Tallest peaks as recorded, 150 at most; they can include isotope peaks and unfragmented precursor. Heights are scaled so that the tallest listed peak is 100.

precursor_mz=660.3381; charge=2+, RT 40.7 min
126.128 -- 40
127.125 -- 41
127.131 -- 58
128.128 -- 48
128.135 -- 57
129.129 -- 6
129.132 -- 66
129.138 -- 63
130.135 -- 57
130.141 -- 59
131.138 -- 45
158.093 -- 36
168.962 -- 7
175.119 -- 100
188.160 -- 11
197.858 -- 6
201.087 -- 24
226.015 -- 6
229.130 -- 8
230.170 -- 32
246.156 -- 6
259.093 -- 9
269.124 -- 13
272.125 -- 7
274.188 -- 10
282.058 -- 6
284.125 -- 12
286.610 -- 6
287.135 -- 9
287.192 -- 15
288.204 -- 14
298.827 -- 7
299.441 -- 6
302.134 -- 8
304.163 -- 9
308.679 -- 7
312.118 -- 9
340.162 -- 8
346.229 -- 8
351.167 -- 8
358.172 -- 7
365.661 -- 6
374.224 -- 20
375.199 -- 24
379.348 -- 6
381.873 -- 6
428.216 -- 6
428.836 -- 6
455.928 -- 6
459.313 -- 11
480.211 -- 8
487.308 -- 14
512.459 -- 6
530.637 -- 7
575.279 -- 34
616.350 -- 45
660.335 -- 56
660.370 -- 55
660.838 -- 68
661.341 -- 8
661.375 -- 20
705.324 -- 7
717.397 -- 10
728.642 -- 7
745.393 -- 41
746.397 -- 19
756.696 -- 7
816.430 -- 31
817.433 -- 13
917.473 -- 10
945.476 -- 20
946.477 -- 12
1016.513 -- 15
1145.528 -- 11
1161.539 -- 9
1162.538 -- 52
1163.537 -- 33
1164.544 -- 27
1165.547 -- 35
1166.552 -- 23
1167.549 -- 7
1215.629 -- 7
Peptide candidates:
- [TMT6plex]-GSLEEAEAER - 0.99
Modifications: a TMT 6/10/11-plex tag on the N-terminus
Formula: C51[13C]4H91N14[15N]O22
Calculated monoisotopic mass: 1318.6568 Da
Intensity explained: 71%
Cleavages seen: 9 of 9
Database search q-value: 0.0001
Organism: Mus musculus
Order taken from the database: none
Explained peaks: 175.119: y1; 304.163: y2; 375.199: y3; 575.279: y5; 287.192: b1; 374.224: b2; 487.308: b3; 616.350: b4; 745.393: b5; 816.430: b6; 945.476: b7; 1016.513: b8; 158.093: y1-NH3; 287.135: y2-NH3; 358.172: y3-NH3; 346.229: a2; 459.313: a3; 717.397: a5; 917.473: a7; 660.335: parent++; 201.087: EA internal; 259.093: EE internal; 272.125: AEA internal; 230.170: intact tag; 126.128: reporter; 127.125: reporter; 127.131: reporter; 128.128: reporter; 128.135: reporter; 129.129: reporter; 129.132: reporter; 129.138: reporter; 130.135: reporter; 130.141: reporter; 131.138: reporter; 660.838: parent++ 13C; 661.341: parent++ 13C2; 746.397: b5 13C; 817.433: b6 13C; 946.477: b7 13C

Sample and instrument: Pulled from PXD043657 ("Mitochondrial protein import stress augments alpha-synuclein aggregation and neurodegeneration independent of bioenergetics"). Species: Mus musculus. The sample: material: spinal cord, Triton X-100 insoluble fraction; extract: 0.5% Triton X-100 insoluble fraction. Peptides were generated by digestion with trypsin. Tandem mass spectra were obtained on Orbitrap Fusion Lumos.